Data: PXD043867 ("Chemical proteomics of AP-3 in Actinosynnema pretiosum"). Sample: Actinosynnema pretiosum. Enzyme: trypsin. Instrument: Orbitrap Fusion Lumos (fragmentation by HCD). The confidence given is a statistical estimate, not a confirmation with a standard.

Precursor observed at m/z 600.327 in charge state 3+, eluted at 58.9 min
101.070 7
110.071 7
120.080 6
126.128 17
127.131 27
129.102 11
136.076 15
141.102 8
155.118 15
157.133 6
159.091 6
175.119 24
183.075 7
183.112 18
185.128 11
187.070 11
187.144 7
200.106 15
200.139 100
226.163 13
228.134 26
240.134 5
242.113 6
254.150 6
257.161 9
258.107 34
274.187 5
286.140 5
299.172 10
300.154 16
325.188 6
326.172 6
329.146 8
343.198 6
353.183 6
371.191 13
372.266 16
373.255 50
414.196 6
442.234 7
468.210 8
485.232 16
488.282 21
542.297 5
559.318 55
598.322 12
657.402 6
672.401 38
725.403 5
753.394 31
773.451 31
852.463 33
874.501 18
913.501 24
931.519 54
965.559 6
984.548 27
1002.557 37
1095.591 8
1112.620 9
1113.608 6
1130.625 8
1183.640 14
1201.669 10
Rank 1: NIADALAQAGTTLADVVR
Posterior probability: 99%
Alternative assignments: none
Mods: none | Molecular formula: C76H131N23O27 | Bonds covered: 16 of 17 | Protein match: RidA family protein (KCV87_27735, A0AA45L4C4) | Position in protein: 56-73
Explained peaks:
101.070 7 Q immonium
110.071 7 ?
120.080 6 ?
126.128 17 ?
127.131 27 ?
129.102 11 ?
136.076 15 ?
141.102 8 ?
155.118 15 ?
157.133 6 internal IA-CO
159.091 6 ?
175.119 24 y1
183.075 7 ?
183.112 18 ?
185.128 11 internal IA
187.070 11 internal AD
187.144 7 ?
200.106 15 ?
200.139 100 a2
226.163 13 ?
228.134 26 b2
240.134 5 ?
242.113 6 ?
254.150 6 ?
257.161 9 y2-NH3
258.107 34 internal ADA
274.187 5 y2
286.140 5 internal ADV
299.172 10 b3
300.154 16 internal IAD
325.188 6 ?
326.172 6 ?
329.146 8 ?
343.198 6 ?
353.183 6 ?
371.191 13 internal IADA
372.266 16 ?
373.255 50 y3
414.196 6 b4
442.234 7 ?
468.210 8 b5-NH3
485.232 16 b5
488.282 21 y4
542.297 5 y5-NH3
559.318 55 y5
598.322 12 b6
657.402 6 ?
672.401 38 y6
725.403 5 ?
753.394 31 ?
773.451 31 y7
852.463 33 ?
874.501 18 y8
913.501 24 y9-H2O
931.519 54 y9
965.559 6 ?
984.548 27 y10-H2O
1002.557 37 y10
1095.591 8 ?
1112.620 9 y11-H2O
1113.608 6 y11-NH3
1130.625 8 y11
1183.640 14 y12-H2O
1201.669 10 y12